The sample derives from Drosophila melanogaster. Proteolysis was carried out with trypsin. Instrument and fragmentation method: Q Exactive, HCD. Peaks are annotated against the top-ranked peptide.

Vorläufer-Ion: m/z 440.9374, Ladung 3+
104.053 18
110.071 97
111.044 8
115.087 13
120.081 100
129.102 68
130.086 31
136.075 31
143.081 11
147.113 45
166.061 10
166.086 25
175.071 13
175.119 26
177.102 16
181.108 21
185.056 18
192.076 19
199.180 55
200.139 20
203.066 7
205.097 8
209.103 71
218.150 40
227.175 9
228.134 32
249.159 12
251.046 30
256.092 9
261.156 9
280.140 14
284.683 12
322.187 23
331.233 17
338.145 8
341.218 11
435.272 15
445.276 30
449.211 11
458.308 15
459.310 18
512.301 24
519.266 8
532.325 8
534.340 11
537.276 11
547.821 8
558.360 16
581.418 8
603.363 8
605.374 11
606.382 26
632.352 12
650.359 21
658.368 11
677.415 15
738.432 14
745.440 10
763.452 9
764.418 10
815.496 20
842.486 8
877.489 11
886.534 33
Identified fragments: y1 = 147.113, y2 = 218.150, y3 = 331.233, y4 = 445.276, y5 = 558.360, y8 = 815.496, y9 = 886.534, y10^2+ = 512.301, y11^2+ = 547.821, b2 = 227.175, b4 = 435.272, b7 = 650.359, b8 = 763.452, y1-H2O = 129.102, y1-NH3 = 130.086, y2-H2O = 200.139, b7-H2O = 632.352, b8-H2O = 745.440, a2 = 199.180, int(AHA) = 280.140, int(IAH) = 322.187, int(LIN) = 341.218, imm(H) = 110.071
Ranked matches:
#1 LIAHAGSLINLAK, probability 99%
Mods: none
Molecular formula: C60H105N17O16
Mass error: -1.6 ppm
Matched intensity: 46%
Cleavages seen: 10 of 12
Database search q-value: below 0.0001
Neutral mass: 1319.790 Da